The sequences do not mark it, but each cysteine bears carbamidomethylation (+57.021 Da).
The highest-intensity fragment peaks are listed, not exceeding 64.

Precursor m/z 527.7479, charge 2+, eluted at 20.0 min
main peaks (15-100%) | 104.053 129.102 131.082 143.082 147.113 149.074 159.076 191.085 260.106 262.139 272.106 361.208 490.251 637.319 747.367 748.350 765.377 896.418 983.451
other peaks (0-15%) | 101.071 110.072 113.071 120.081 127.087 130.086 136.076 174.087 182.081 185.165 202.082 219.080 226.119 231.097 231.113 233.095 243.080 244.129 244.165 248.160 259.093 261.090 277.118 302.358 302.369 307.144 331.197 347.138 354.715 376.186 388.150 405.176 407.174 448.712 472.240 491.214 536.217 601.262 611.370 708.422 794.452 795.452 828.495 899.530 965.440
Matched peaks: 101.071 -> imm(Q), 104.053 -> imm(M), 120.081 -> imm(F), 129.102 -> y1-H2O+, 130.086 -> y1-NH3+, 131.082 -> a2+, 147.113 -> y1+, 159.076 -> b2+, 191.085 -> SM-CO internal, 219.080 -> SM internal, 244.129 -> y2-H2O+, 260.106 -> MQ internal, 262.139 -> y2+, 272.106 -> b3-H2O+, 277.118 -> FE internal, 347.138 -> SMQ internal, 361.208 -> y3+, 376.186 -> FEV internal, 405.176 -> QFE internal, 407.174 -> MQF internal, 448.712 -> y7++, 472.240 -> y4-H2O+, 490.251 -> y4+, 491.214 -> FEVD internal, 536.217 -> MQFE internal, 637.319 -> y5+, 747.367 -> y6-H2O+, 748.350 -> y6-NH3+, 765.377 -> y6+, 896.418 -> y7+, 965.440 -> y8-H2O+, 983.451 -> y8+
Leading candidate: ASMQFEVDK (99%)
PTMs: none
Theoretical neutral mass: 1053.4801 Da
Precursor error: +1.1 ppm
Cleavages seen: 8 of 8
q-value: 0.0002
Organism: Legionella pneumophila
Observed mass: 1053.481 Da
Cleavage: one end was not made by the enzyme

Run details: The sample derives from Legionella pneumophila. The study asks how transmembrane-domain effectors of Legionella pneumophila are secreted by the type IVb (Dot/Icm) secretion system. Bacterial crude membranes were separated on a sucrose density gradient into 12 fractions, and fractions were analysed by in-gel digestion and LC-MS/MS to profile effector localisation. Some inner membrane samples were urea-extracted before analysis. enzyme=trypsin. Mass spectrometer Q Exactive, fragmentation HCD.